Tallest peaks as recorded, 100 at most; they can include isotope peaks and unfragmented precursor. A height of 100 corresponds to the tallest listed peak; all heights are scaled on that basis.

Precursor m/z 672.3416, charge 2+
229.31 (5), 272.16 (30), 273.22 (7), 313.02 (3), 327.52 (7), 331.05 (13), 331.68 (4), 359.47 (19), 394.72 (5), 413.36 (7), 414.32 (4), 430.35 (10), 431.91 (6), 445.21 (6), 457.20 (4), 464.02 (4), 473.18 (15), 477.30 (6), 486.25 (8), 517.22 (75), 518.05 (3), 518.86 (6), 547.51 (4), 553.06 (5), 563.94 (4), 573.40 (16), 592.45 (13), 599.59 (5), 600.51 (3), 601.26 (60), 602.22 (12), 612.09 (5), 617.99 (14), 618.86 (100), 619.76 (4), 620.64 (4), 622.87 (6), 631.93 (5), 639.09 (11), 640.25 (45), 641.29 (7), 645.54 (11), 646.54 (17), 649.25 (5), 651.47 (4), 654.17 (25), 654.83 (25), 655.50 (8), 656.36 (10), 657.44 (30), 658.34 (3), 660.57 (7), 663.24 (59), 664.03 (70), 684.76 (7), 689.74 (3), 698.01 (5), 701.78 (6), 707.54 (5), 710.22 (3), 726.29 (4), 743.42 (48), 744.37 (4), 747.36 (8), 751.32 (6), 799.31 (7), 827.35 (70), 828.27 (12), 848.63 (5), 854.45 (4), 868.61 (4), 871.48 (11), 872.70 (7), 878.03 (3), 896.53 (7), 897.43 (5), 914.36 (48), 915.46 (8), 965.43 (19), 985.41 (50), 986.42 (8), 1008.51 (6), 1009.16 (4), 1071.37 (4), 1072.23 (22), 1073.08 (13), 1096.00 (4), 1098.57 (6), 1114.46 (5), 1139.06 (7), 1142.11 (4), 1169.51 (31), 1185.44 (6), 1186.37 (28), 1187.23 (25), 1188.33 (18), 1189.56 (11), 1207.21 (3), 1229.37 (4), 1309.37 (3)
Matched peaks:
y4 430.35
y5 517.22
y7 743.42
y8 871.48
y9 985.41
b2 473.18
b3 601.26
b5 827.35
b6 914.36
b8 1098.57
b9 1169.51
y7-NH3 726.29
y8-NH3 854.45
a1 331.05
a2 445.21
a3 573.40
precursor-H2O++ 663.24
y5 iso1 518.05
b3 iso1 602.22
y7 iso1 744.37
b5 iso1 828.27
b6 iso1 915.46
y9 iso1 986.42
Best hit: [+229.1629]-ENQPESPSAR, probability 99%
Chemical formula: C52[13C]4H91N16[15N]O21 | Calculated mass: 1342.6680 Da | Precursor mass error: +0.5 ppm | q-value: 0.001 | From protein: Ribosomal biogenesis protein LAS1L (Las1l, A2BE28) | Protein positions: 15-24 | Organism: Mus musculus | Neutral mass: 1342.669 Da

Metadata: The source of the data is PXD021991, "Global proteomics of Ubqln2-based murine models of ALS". The study covers Homo sapiens and Mus musculus. Conditions of this sample: material: hippocampus; tmt channels: Ubqln2 knockout and wild type littermates mixed; method: TMT10-plex SPS-MS3, Orbitrap Fusion; fraction: 4. The digest was prepared with trypsin. Peptide fragmentation: CID. The fragment scans are low resolution (about ±0.5 m/z).